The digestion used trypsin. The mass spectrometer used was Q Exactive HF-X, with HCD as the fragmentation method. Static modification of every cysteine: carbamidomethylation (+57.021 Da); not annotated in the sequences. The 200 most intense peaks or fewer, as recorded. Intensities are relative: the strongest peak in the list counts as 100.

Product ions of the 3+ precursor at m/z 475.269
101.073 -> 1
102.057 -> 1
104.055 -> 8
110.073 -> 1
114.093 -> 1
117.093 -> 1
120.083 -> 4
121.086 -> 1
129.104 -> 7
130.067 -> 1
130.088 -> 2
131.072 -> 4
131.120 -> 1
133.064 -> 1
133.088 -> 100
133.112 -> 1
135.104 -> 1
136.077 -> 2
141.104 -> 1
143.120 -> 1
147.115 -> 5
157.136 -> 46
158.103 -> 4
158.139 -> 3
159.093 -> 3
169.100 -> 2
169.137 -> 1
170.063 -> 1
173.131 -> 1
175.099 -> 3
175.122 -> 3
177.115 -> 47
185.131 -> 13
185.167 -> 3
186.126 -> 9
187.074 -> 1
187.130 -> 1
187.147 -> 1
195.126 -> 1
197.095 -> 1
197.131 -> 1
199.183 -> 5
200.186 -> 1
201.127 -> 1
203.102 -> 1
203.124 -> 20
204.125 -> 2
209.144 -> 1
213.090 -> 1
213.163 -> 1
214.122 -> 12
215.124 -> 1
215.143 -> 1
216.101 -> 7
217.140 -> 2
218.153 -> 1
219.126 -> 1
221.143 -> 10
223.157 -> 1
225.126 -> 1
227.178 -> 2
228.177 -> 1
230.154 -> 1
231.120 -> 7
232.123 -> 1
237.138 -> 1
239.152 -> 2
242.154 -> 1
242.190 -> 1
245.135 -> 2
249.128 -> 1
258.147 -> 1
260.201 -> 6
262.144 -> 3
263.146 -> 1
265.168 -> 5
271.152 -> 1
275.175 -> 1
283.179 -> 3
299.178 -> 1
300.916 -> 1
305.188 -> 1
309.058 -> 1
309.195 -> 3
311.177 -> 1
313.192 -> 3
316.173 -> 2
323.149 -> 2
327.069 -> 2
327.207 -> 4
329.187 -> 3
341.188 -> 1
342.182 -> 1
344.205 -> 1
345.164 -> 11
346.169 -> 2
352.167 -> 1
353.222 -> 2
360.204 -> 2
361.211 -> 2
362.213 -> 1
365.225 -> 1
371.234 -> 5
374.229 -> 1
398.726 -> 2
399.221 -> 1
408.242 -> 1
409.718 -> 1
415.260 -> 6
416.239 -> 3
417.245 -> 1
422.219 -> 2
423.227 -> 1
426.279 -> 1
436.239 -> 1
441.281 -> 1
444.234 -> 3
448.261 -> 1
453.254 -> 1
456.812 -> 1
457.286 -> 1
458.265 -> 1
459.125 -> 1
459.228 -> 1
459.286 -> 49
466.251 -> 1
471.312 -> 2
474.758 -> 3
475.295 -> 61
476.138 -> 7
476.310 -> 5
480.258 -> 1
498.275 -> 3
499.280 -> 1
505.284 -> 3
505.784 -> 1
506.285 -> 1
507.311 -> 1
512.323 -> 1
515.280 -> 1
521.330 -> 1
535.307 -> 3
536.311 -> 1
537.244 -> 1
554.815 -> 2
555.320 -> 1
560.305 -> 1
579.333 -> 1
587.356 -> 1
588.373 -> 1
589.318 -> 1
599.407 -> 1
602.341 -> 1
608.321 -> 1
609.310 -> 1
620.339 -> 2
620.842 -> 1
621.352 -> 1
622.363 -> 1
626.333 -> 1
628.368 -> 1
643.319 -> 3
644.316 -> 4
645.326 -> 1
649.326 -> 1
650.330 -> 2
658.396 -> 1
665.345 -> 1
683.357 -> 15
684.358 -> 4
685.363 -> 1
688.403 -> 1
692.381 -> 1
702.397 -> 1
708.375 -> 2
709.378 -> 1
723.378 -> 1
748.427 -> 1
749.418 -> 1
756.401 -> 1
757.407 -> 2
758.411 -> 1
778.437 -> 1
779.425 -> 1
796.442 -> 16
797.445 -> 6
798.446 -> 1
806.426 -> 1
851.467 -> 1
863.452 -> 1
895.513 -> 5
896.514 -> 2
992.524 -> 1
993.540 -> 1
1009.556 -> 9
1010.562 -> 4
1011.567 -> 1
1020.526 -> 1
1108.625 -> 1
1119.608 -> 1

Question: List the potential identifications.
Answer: AIMVNVLGQHVDK
Chance of being right: 99%

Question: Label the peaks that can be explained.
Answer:
- Q immonium, 101.073
- M immonium, 104.055
- H immonium, 110.073
- y1-H2O, 129.104
- y1-NH3, 130.088
- y1, 147.115
- a2, 157.136
- a2 13C, 158.139
- b2, 185.131
- y2, 262.144
- y2 13C, 263.146
- int(LGQ), 299.178
- int(VNV), 313.192
- b3, 316.173
- int(GQH), 323.149
- int(NVL), 327.207
- y6^2+, 342.182
- int(IMV), 344.205
- int(MVN), 345.164
- int(MVN) 13C, 346.169
- int(HVD), 352.167
- y7^2+, 398.726
- int(GQHV), 422.219
- int(GQHV) 13C, 423.227
- int(VNVL), 426.279
- int(LGQH), 436.239
- int(MVNV), 444.234
- y8^2+, 448.261
- y4, 498.275
- y4 13C, 499.280
- y9^2+, 505.284
- y9^2+ 13C, 505.784
- y9^2+ 13C2, 506.285
- y10^2+, 554.815
- y10^2+ 13C, 555.320
- y5-H2O, 608.321
- y5-NH3, 609.310
- y11^2+, 620.339
- y11^2+ 13C, 620.842
- y5, 626.333
- y6-H2O, 665.345
- y6, 683.357
- y6 13C, 684.358
- y6 13C2, 685.363
- y7-H2O, 778.437
- y7, 796.442
- y7 13C, 797.445
- y7 13C2, 798.446
- y8, 895.513
- y8 13C, 896.514
- y9-NH3, 992.524
- y9, 1009.556
- y9 13C, 1010.562
- y9 13C2, 1011.567
- y10, 1108.625

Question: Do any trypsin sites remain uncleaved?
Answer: None.